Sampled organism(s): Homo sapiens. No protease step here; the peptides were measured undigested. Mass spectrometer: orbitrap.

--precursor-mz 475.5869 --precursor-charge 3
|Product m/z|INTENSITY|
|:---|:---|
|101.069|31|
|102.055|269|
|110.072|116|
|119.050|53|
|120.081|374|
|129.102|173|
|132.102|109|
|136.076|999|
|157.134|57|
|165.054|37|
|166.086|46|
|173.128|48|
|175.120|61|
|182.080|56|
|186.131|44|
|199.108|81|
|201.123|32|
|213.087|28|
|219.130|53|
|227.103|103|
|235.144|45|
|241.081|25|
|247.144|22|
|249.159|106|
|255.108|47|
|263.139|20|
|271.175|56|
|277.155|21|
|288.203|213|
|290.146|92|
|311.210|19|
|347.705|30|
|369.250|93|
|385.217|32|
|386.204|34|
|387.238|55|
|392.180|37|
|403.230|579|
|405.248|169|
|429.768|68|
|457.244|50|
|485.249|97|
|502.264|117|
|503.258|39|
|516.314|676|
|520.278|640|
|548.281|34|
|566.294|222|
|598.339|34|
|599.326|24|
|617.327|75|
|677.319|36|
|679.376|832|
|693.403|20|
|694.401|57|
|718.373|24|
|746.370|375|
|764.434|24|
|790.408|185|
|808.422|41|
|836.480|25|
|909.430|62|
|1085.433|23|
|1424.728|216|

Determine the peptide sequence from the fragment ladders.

Neutral precursor mass: 1423.739 Da, from m/z 475.5869 at charge 3+.

Stepping through the y ions from the C-terminus, beginning from water plus a proton (19.018):
y1 132.102: +113.084 = L/I
y2 288.203: +156.101 = R
y3 403.230: +115.027 = D
y4 516.314: +113.084 = L/I
y5 679.376: +163.062 = Y
y6 808.422: +129.046 = E
Step from the final y ion to the whole peptide (MH+): 616.32 = a stretch that the mass alone does not identify

The b-ion series, read from the N-terminus, with a start of 1.007 (one proton):
b? 405.248: +404.241 = a stretch that the mass alone does not identify
b? 520.278: +115.030 = D
b? 617.327: +97.049 = P
b? 746.370: +129.043 = E
b? 909.430: +163.060 = Y

Combined: (404.241 Da)DPEYLDRL. These steps give only the mass of each gap. I and L are not distinguished.

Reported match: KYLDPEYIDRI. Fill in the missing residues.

404.241 = KYL (calculated 404.242)
Its calculated mass is 1423.735 Da, and the precursor gives 1423.739.

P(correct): 99%
Annotated peaks: 102.055: imm E, 132.102: y1, 136.076: imm Y, 199.108: internal PE-CO, 213.087: internal DP, 227.103: internal PE, 249.159: internal YL-CO, 271.175: y2-NH3, 277.155: internal YL, 288.203: y2, 385.217: y3-H2O, 386.204: y3-NH3, 387.238: b3-H2O, 392.180: internal YLD, 403.230: y3, 405.248: b3, 502.264: b4-H2O, 516.314: y4, 520.278: b4, 548.281: internal YIDR, 617.327: b5, 679.376: y5, 718.373: a6, 746.370: b6, 790.408: y6-H2O, 808.422: y6, 909.430: b7